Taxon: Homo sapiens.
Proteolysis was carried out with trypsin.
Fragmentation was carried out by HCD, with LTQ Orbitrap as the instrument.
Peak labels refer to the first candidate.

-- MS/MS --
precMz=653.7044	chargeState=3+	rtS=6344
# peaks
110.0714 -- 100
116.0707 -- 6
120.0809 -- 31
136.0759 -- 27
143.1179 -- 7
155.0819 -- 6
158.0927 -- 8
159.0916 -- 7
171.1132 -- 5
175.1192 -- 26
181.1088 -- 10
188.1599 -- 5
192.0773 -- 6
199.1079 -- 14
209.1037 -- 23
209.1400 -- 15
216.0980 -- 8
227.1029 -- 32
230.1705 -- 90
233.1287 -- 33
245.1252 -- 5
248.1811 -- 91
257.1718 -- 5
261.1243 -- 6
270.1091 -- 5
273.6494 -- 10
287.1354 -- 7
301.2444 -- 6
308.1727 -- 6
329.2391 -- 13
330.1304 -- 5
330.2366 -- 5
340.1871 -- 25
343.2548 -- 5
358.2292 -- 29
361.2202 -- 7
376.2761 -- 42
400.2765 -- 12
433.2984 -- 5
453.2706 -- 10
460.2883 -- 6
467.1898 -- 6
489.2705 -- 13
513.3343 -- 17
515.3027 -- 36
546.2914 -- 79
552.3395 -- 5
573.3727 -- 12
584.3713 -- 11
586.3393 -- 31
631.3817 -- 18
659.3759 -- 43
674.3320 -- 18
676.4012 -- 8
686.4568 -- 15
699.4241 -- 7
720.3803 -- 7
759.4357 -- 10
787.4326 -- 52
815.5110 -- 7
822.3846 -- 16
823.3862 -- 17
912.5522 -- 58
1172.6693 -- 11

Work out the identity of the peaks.
230.1705 → whole tag
546.2914 → b3+
912.5522 → y8+
787.4326 → b5+
659.3759 → b4+
358.2292 → b1+
136.0759 → Imm-Y
175.1192 → y1+
340.1871 → PEI internal
631.3817 → a4+
686.4568 → y6+
489.2705 → b2+
573.3727 → y5+
1172.6693 → y10+
453.2706 → PEIL internal
759.4357 → a5+
158.0927 → y1-NH3+
361.2202 → y3+
460.2883 → y4+
552.3395 → PEILV internal
330.2366 → a1+
245.1252 → y2-NH3+

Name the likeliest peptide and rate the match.
[+229.1629]-QMGLQPYPEILVVSR
Match probability: 99%

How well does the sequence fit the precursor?
Expected m/z 653.7027; deviation +2.6 ppm.

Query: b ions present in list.
b1, b2, b3, b4 and b5.

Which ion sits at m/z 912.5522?
The identity of the m/z 912.5522 peak is y8+: the last 8 residues (PEILVVSR), charge 1+.

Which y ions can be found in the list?
y1, y3, y4, y5, y6, y8 and y10.